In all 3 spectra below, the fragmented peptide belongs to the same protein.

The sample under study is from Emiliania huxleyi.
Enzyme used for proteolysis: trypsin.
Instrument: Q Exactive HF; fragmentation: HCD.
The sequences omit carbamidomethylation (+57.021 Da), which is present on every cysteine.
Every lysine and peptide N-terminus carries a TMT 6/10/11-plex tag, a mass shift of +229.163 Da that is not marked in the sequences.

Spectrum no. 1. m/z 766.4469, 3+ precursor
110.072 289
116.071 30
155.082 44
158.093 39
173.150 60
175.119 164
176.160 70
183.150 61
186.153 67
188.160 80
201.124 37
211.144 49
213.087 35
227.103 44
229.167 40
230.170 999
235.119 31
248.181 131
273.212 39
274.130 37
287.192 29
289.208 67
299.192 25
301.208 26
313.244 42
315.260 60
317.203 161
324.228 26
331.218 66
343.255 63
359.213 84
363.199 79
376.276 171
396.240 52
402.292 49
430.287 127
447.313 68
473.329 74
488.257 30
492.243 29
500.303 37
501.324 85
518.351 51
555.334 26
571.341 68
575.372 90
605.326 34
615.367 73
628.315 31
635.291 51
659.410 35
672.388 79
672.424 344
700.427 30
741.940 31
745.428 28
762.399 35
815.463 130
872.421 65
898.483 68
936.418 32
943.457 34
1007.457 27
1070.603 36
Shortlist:
  SLANGPEVQKPLLETSR: almost certain, 99%
Identified fragments: 175.12 (y1) | 363.20 (y3) | 492.24 (y4) | 605.33 (y5) | 815.46 (y7) | 700.43 (y10²⁺) | 317.20 (b1) | 430.29 (b2) | 501.32 (b3) | 615.37 (b4) | 672.39 (b5) | 898.48 (b7) | 741.94 (b10²⁺) | 158.09 (y1-NH3) | 289.21 (a1) | 402.29 (a2) | 473.33 (a3) | 324.23 (int. PLL) | 230.17 (cleaved tag)

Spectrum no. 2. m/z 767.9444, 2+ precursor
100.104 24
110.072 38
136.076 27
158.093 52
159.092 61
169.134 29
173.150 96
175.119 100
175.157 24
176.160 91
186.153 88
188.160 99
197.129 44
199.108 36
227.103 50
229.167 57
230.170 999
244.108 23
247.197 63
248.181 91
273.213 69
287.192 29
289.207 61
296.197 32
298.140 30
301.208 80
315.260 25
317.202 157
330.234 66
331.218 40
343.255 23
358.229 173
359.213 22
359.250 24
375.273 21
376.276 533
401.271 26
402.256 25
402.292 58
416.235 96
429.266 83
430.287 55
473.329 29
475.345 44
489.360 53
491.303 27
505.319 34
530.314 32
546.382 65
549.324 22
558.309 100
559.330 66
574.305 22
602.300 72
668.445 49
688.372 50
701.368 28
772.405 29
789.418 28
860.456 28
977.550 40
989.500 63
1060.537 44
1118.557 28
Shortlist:
  SIEETAEAVK: almost certain, 99%
Identified fragments: 376.28 (y1) | 475.35 (y2) | 546.38 (y3) | 317.20 (b1) | 430.29 (b2) | 559.33 (b3) | 688.37 (b4) | 789.42 (b5) | 860.46 (b6) | 989.50 (b7) | 1060.54 (b8) | 359.25 (y1-NH3) | 289.21 (a1) | 402.29 (a2) | 230.17 (cleaved tag)

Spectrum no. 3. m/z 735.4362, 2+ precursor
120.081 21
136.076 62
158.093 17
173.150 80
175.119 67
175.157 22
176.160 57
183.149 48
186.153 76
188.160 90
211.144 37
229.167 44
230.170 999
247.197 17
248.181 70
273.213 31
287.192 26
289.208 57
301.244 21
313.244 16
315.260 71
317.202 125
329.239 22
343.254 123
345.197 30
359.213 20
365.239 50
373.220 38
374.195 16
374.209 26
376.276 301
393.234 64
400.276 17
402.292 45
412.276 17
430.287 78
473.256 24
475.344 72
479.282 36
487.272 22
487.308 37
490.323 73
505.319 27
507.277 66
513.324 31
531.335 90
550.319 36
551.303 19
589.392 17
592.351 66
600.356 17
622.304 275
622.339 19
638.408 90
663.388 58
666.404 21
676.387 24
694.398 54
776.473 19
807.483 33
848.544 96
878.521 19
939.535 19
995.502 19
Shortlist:
  SLTYIASEK: almost certain, 99%
Identified fragments: 376.28 (y1) | 505.32 (y2) | 592.35 (y3) | 663.39 (y4) | 776.47 (y5) | 939.54 (y6) | 317.20 (b1) | 430.29 (b2) | 531.34 (b3) | 694.40 (b4) | 807.48 (b5) | 878.52 (b6) | 487.31 (y2-H2O) | 412.28 (b2-H2O) | 513.32 (b3-H2O) | 676.39 (b4-H2O) | 289.21 (a1) | 402.29 (a2) | 666.40 (a4) | 136.08 (imm Y) | 230.17 (cleaved tag)

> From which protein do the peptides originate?
Enoyl-ACP reductase (EMIHUDRAFT_462385, R1DPI9).

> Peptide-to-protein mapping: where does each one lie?
SIEETAEAVK (150-159), SLANGPEVQKPLLETSR (171-187), SLTYIASEK (220-228).

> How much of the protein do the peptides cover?
Coverage = 36/352 residues = 10%.